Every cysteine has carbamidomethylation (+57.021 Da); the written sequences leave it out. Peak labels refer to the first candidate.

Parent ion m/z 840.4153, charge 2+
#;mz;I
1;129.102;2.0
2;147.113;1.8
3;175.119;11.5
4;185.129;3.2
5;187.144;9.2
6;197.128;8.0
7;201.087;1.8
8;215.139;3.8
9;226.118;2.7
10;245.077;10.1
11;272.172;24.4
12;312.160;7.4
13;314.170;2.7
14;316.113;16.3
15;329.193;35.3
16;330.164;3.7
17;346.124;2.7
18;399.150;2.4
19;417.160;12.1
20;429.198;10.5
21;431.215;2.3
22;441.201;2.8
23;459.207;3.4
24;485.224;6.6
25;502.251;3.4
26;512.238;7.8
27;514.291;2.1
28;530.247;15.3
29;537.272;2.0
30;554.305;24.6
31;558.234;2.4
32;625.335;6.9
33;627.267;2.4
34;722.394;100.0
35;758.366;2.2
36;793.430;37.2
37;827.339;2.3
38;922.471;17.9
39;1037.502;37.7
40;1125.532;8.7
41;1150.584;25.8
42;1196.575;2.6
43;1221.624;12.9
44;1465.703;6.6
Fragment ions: y1 +R 175.119; y3 +PG 329.193; y5 +PQ 554.305; y6 +A 625.335; y7 +P 722.394; y8 +A 793.430; y9 +E 922.471; y10 +D 1037.502; y11 +L 1150.584; y12 +A 1221.624; y14 +DE 1465.703; b2 +LT 215.139; b3 +D 330.164; b4 +E 459.207; b5 +A 530.247; b7 +LD 758.366; y5-NH3 537.272; b2-H2O 197.128; b4-H2O 441.201; b5-H2O 512.238; a2 187.144; a4 431.215; a5 502.251; int AL 185.129; int EA 201.087; int PQ 226.118; int DE 245.077; int EAL 314.170; int DEA 316.113; int TDE 346.124; int TDEA 417.160; int DEAL 429.198
Candidates:
* LTDEALDEAPAPQPGR (99%)
Modified residues: none; Chemical formula: C71H114N20O27; Mass error: -0.1 ppm; Observed mass: 1678.816 Da; Order not fixed by the main ion series: L1-T2, P12-Q13, P14-G15

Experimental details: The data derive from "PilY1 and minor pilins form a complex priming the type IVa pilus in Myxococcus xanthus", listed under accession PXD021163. Sampled organism(s): Myxococcus xanthus DK 1622. Sample conditions: strain: DK1622 derivative. Protease: trypsin. Note that the instrument was Q Exactive.